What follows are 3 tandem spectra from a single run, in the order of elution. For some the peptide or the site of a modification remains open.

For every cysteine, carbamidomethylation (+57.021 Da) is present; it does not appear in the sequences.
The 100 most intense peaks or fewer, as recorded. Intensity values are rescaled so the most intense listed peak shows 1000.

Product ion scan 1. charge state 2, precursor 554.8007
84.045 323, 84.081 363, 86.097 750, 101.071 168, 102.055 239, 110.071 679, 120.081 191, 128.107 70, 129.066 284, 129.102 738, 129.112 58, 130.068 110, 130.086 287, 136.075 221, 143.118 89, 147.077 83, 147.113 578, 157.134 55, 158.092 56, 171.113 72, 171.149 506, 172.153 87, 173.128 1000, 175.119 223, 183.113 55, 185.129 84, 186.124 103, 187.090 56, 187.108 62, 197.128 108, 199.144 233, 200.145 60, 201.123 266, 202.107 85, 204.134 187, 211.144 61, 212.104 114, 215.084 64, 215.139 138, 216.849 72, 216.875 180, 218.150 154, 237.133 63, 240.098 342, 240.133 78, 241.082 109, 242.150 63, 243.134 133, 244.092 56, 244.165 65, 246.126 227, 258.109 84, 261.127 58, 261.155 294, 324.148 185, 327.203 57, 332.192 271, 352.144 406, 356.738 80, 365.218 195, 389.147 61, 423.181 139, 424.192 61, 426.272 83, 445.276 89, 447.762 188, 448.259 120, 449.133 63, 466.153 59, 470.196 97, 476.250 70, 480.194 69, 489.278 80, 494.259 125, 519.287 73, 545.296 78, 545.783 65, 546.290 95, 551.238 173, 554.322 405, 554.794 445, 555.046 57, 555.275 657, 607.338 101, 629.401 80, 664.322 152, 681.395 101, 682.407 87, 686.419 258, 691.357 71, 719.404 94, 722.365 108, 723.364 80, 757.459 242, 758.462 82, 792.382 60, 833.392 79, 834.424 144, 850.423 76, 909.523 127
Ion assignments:
- y1 +K, 147.113
- y2 +G, 204.134
- y3 +G, 261.155
- y4 +A, 332.192
- y5 +I, 445.276
- y7 +AI, 629.401
- y8 +G, 686.419
- y9 +A, 757.459
- y10²⁺ +H, 447.762
- b2 +[Delta:H(2)C(2)]-MG, 215.084
- b3 +H, 352.144
- b4 +A, 423.181
- b6 +GA, 551.238
- b7 +I, 664.322
- y1-H2O, 129.102
- y1-NH3, 130.086
- y2-H2O, 186.124
- y2-NH3, 187.108
- a2, 187.090
- a3, 324.148
- p-NH3²⁺, 546.290
- internal-GAI, 242.150
- K-NH3 immonium, 84.081
- L/I immonium, 86.097
- H immonium, 110.071
- y10²⁺ 13C, 448.259
- y9 13C, 758.462
Proposed sequence: [Delta:H(2)C(2)]-MGHAGAIIAGGK (good)
Protein match: Succinate--CoA ligase [ADP/GDP-forming] subunit alpha, mitochondrial (Suclg1, Q9WUM5)
Observed mass: 1107.587 Da

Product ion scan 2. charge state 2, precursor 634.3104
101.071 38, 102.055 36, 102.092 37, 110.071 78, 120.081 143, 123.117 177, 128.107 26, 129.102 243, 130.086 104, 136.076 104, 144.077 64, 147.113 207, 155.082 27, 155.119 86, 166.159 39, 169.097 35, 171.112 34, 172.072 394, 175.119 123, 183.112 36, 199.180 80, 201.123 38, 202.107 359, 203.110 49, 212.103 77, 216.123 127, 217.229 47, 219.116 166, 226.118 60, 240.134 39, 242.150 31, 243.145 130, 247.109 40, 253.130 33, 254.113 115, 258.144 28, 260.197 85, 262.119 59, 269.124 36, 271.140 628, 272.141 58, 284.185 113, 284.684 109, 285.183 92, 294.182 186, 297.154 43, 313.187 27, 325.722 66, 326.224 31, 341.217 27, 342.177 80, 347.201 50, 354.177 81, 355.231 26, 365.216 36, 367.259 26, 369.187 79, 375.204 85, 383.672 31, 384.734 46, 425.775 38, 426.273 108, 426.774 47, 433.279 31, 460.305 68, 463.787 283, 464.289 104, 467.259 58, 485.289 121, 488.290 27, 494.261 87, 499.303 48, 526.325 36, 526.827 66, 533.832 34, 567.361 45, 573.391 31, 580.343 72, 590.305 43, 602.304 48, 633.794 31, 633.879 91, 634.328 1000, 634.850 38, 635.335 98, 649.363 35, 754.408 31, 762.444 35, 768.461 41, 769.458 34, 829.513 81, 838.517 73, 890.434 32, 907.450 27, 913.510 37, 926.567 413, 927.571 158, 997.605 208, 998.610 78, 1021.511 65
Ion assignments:
- y1 +K, 147.113
- y2 +F, 294.182
- y4 +AE, 494.261
- y6 +FI, 754.408
- y8 +NH[Oxidation], 1021.511
- b2 +M[Oxidation]V, 247.109
- y1-H2O, 129.102
- y1-NH3, 130.086
- y7-NH3, 890.434
- b2-CH4SO, 183.112
- b3-CH4SO, 297.154
- a2, 219.116
- E immonium, 102.055
- H immonium, 110.071
- F immonium, 120.081
Proposed sequence: M[Oxidation]VNH[Oxidation]FIAEFK (fair)
Observed mass: 1266.606 Da

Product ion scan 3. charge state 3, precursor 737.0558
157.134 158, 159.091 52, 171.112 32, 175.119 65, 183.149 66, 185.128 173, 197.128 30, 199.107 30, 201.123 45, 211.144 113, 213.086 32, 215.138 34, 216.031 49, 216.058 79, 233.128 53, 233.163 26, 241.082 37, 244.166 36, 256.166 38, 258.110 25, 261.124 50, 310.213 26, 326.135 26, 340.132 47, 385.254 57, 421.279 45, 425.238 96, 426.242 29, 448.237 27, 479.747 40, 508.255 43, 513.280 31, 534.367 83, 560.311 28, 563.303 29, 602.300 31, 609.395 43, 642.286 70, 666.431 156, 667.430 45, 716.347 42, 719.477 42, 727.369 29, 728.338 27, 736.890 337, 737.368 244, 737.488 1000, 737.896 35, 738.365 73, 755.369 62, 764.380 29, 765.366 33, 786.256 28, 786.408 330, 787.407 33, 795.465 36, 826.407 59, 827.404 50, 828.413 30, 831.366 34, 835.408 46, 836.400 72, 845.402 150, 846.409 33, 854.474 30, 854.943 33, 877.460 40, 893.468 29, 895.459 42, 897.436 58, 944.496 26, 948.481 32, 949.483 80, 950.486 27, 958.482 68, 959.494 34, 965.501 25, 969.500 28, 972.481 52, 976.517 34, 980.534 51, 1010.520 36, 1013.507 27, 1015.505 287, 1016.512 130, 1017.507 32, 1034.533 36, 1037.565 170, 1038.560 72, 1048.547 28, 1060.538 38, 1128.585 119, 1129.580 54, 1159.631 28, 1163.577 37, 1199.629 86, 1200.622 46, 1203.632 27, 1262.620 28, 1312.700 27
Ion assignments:
- y5, 563.303
- y6 +H[Oxidation], 716.347
- y7 +E, 845.402
- y8 +L, 958.482
- y8²⁺, 479.747
- y9 +G, 1015.505
- y9²⁺, 508.255
- y10 +L, 1128.585
- y11 +A, 1199.629
- y12 +L, 1312.700
- b2 +AL, 185.128
- b3 +A, 256.166
- b8, 897.436
- b9 +L, 1010.520
- y19-H2O²⁺, 1060.538
- a2, 157.134
- internal-PTWEQ, 642.286
- internal-PTWEQL, 755.369
- W immonium, 159.091
- y7 13C, 846.409
- y9 13C, 1016.512
- y9 13C2, 1017.507
- y10 13C, 1129.580
- y11 13C, 1200.622
Proposed sequence: ALAPTWEQLALGLEH[Oxidation]SETVK (good)
Molecular formula: C99H157N25O32
Protein match: Thioredoxin domain-containing protein 5 (Txndc5, Q91W90)
Observed mass: 2208.146 Da

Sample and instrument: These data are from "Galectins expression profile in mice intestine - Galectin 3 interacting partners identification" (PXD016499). The sample comes from Mus musculus. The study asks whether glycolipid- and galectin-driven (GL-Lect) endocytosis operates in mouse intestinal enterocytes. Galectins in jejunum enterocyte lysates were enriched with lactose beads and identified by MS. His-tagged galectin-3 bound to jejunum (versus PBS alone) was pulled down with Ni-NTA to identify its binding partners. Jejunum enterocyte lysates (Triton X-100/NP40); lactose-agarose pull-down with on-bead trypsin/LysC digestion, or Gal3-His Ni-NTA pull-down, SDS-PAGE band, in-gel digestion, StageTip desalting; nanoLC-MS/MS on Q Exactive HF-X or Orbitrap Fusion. Recorded for this sample: strain: C57BL/6; material: jejunum enterocytes. For digestion, trypsin was used. Fragmentation type: HCD.